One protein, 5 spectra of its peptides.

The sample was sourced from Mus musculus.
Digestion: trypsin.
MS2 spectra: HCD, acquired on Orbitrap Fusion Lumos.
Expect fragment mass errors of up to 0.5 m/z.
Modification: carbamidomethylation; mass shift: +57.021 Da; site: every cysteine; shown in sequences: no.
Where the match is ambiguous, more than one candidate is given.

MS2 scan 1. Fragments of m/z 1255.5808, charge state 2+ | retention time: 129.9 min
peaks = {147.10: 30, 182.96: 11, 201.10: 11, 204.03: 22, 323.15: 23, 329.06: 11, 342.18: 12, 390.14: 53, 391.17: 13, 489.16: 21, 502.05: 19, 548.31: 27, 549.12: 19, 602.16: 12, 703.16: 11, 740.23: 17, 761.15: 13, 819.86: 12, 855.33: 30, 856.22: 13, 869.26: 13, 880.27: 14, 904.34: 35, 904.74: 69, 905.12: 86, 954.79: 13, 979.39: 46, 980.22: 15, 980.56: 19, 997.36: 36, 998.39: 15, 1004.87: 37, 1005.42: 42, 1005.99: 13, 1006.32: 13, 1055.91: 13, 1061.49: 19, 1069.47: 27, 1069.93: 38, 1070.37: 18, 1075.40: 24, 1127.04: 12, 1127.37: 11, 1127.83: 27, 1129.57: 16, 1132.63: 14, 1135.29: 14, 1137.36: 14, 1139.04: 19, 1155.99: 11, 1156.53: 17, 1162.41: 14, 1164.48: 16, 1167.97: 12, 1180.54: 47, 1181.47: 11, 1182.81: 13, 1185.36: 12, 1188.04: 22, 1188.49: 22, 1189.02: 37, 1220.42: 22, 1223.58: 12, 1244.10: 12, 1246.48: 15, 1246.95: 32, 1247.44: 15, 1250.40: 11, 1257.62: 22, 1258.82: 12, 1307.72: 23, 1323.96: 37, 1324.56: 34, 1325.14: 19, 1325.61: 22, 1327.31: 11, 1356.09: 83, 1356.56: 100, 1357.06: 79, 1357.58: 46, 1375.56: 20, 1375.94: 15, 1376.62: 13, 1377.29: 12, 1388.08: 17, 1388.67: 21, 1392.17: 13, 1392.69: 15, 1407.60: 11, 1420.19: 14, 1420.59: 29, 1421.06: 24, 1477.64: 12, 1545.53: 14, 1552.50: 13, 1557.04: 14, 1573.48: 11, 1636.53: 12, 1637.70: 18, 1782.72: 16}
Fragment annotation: y(1) (147.10), y(2) (204.03), y(3) (390.14), y(4) (489.16), y(5) (602.16), y(13) (1375.56), y(16) (1782.72), y(18)^2 (1005.42), y(19)^2 (1069.93), y(20)^2 (1127.04), b(5) (502.05), b(10) (1135.29), b(14) (1552.50), precursor-18^2 (1246.95), y(3) M+1 (391.17)
Possible peptides:
1. AADDEPEYEDGRGFGIGELVWGK (confidence 99%)

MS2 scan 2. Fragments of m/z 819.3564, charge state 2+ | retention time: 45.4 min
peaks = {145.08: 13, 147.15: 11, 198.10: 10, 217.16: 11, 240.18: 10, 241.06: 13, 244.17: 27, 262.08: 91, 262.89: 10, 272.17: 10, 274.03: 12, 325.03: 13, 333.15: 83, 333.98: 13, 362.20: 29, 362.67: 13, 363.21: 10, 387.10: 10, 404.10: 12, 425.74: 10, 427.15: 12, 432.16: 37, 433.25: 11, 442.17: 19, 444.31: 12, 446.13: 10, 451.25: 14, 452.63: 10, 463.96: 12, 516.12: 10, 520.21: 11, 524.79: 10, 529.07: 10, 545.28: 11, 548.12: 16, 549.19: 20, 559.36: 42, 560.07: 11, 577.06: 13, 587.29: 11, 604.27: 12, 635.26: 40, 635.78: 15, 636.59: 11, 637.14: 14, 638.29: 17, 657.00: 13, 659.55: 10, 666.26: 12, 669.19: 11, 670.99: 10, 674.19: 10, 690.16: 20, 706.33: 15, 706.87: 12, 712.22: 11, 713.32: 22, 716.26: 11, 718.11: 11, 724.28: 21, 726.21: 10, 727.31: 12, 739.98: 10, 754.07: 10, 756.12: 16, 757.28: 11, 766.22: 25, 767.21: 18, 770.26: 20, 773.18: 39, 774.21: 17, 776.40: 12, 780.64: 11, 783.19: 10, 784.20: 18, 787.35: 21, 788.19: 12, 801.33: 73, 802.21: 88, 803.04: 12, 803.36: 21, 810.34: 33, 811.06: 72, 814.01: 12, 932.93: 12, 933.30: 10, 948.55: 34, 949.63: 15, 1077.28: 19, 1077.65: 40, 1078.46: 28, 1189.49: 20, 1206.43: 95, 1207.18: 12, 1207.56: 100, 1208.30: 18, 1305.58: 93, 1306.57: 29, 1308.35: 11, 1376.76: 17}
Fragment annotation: y(1) (147.15), y(3) (362.20), y(5) (548.12), y(6) (635.26), y(7) (706.33), y(9) (948.55), y(10) (1077.65), y(11) (1206.43), y(12) (1305.58), y(13) (1376.76), b(2) (262.08), b(3) (333.15), b(4) (432.16), b(6) (690.16), y(11)-17 (1189.49), a(4) (404.10), precursor-18^2 (810.34), b(4) M+1 (433.25), y(9) M+1 (949.63), y(10) M+1 (1078.46), y(12) M+1 (1306.57)
Possible peptides:
1. M[+15.9949]NAVEENQASGESQK (confidence 99%)

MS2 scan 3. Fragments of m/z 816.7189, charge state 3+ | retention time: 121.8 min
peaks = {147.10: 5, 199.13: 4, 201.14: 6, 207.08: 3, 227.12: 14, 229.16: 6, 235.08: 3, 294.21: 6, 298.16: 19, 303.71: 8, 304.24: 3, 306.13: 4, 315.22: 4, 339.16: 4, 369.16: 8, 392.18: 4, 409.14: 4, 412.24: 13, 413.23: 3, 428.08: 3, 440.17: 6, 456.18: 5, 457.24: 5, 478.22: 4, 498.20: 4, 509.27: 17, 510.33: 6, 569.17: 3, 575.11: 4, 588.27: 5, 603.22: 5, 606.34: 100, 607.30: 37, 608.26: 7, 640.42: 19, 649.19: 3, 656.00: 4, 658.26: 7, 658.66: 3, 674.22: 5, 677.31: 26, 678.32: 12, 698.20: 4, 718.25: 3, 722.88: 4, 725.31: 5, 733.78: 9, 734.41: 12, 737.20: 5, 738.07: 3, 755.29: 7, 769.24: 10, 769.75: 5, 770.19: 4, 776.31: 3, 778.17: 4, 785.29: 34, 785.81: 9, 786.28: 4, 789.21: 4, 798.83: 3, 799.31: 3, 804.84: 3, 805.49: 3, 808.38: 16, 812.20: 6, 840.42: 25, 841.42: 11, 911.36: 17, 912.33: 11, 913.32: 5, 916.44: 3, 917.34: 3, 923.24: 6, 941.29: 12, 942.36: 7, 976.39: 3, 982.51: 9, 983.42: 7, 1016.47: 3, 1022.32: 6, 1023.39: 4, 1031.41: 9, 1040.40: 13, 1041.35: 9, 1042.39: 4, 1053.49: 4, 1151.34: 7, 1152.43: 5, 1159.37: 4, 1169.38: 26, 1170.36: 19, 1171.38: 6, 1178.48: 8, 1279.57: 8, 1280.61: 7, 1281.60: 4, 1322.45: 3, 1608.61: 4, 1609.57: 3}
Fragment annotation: y(1) (147.10), y(3) (315.22), y(4) (412.24), y(5) (509.27), y(6) (606.34), y(7) (677.31), y(7)^2 (339.16), y(8) (840.42), y(9) (911.36), y(9)^2 (456.18), y(10) (982.51), y(11) (1053.49), y(13) (1279.57), y(13)^2 (640.42), b(2) (229.16), b(3) (392.18), b(6) (755.29), b(7) (941.29), b(8) (1040.40), b(9) (1169.38), b(11)^2 (698.20), b(12)^2 (733.78), b(13)^2 (769.24), b(14) (1608.61), b(14)^2 (804.84), y(3)-17 (298.16), y(6)-18 (588.27), b(6)-18 (737.20), y(4) M+1 (413.23), y(5) M+1 (510.33), y(6) M+1 (607.30), y(7) M+1 (678.32), y(8) M+1 (841.42), y(9) M+1 (912.33), b(7) M+1 (942.36), y(10) M+1 (983.42), b(8) M+1 (1041.35), b(9) M+1 (1170.36), y(13) M+1 (1280.61), b(14) M+1 (1609.57)
Possible peptides:
1. EVYTDM[+15.9949]WVEPEAAAYAPPPPAK (confidence 99%)

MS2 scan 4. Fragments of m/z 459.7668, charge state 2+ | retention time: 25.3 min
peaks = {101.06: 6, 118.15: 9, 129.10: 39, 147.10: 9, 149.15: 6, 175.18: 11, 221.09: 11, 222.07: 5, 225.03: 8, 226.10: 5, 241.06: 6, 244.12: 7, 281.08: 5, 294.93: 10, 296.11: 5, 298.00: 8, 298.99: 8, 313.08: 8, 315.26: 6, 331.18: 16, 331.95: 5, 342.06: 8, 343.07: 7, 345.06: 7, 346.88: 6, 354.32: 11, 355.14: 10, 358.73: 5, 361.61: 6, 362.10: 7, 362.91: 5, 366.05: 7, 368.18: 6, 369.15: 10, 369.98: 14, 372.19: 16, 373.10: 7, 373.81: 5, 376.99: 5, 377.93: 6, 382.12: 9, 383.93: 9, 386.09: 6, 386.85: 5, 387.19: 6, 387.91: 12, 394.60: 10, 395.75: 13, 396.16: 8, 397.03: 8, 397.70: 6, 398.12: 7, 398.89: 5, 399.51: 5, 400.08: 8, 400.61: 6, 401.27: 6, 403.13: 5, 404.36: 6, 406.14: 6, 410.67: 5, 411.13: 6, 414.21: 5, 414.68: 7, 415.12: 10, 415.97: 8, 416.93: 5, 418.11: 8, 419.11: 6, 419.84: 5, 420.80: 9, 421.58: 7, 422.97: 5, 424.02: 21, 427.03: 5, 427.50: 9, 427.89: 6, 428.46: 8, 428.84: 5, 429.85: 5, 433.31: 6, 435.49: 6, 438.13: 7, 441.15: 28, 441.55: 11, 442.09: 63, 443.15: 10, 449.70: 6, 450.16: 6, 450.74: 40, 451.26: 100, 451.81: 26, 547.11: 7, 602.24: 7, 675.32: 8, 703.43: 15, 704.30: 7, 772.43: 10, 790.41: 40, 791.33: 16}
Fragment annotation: y(1) (147.10), y(2) (244.12), y(3) (372.19), y(5) (602.24), y(6) (703.43), y(7) (790.41), y(7)^2 (395.75), b(4) (418.11), b(5) (547.11), b(6) (675.32), b(7) (772.43), y(1)-18 (129.10), y(3)-18 (354.32), b(4)-18 (400.08), a(1) (101.06), precursor-18^2 (450.74), y(6) M+1 (704.30), y(7) M+1 (791.33)
Possible peptides:
1. KSTTEKPK (confidence 99%)

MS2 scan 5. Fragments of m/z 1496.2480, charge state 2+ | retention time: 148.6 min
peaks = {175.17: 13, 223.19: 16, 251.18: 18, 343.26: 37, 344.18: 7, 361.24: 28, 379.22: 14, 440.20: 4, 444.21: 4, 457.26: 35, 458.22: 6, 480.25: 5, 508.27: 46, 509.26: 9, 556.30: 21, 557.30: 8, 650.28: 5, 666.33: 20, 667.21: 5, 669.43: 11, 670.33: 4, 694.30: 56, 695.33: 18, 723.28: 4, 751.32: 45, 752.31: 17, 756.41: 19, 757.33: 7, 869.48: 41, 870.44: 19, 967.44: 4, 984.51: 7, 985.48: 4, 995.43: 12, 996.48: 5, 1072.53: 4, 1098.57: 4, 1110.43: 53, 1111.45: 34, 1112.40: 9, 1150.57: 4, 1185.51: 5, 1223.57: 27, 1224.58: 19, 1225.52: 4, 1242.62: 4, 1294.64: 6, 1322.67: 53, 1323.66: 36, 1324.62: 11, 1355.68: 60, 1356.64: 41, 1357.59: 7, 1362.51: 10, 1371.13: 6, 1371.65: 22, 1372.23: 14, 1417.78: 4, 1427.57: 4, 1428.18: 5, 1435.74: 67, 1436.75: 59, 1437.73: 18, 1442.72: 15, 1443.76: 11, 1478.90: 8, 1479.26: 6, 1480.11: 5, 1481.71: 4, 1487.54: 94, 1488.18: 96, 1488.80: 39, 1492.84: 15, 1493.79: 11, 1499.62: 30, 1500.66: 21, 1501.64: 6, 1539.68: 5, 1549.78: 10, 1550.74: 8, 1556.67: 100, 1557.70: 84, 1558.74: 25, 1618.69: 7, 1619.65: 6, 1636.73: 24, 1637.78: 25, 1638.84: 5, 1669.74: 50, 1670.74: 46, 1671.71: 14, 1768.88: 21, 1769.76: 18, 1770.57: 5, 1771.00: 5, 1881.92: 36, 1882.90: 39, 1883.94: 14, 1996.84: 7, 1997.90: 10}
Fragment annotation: y(1) (175.17), y(3) (343.26), y(4) (457.26), y(5) (556.30), y(6) (669.43), y(7) (756.41), y(8) (869.48), y(9) (984.51), y(10) (1098.57), y(12) (1355.68), y(13) (1442.72), y(14) (1499.62), y(15) (1556.67), y(16) (1669.74), y(17) (1768.88), y(18) (1881.92), y(19) (1996.84), y(20)^2 (1072.53), y(23)^2 (1242.62), y(25)^2 (1371.65), y(26)^2 (1428.18), b(2) (251.18), b(3) (379.22), b(4) (508.27), b(5) (694.30), b(6) (751.32), b(8) (995.43), b(9) (1110.43), b(10) (1223.57), b(11) (1322.67), b(12) (1435.74), b(13) (1492.84), b(14) (1549.78), b(15) (1636.73), y(4)-17 (440.20), y(14)-18 (1481.71), y(15)-17 (1539.68), b(3)-18 (361.24), b(12)-18 (1417.78), b(15)-18 (1618.69), a(2) (223.19), a(4) (480.25), a(5) (666.33), a(6) (723.28), a(11) (1294.64), precursor-18^2 (1487.54), precursor-17^2 (1488.18), y(4) M+1 (458.22), b(4) M+1 (509.26), y(5) M+1 (557.30), y(6) M+1 (670.33), b(5) M+1 (695.33), b(6) M+1 (752.31), y(7) M+1 (757.33), y(8) M+1 (870.44), y(9) M+1 (985.48), b(8) M+1 (996.48), b(9) M+1 (1111.45), b(10) M+1 (1224.58), b(11) M+1 (1323.66), y(12) M+1 (1356.64), b(12) M+1 (1436.75), y(13) M+1 (1443.76), b(13) M+1 (1493.79), y(14) M+1 (1500.66), b(14) M+1 (1550.74), y(15) M+1 (1557.70), b(15)-18 M+1 (1619.65), b(15) M+1 (1637.78), y(16) M+1 (1670.74), y(17) M+1 (1769.76), y(18) M+1 (1882.90), y(19) M+1 (1997.90)
Possible peptides:
1. HIQEWGPFDLVIGGSPCNDLSIVNPAR (confidence 99%)

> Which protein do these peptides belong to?
DNA (cytosine-5)-methyltransferase 3A (Dnmt3a, O88508).

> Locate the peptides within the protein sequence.
MNAVEENQASGESQK (220-234), AADDEPEYEDGRGFGIGELVWGK (273-295), EVYTDMWVEPEAAAYAPPPPAK (430-451), KSTTEKPK (455-462), HIQEWGPFDLVIGGSPCNDLSIVNPAR (690-716).

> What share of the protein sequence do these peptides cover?
Out of 908 residues, 95; that is 10%.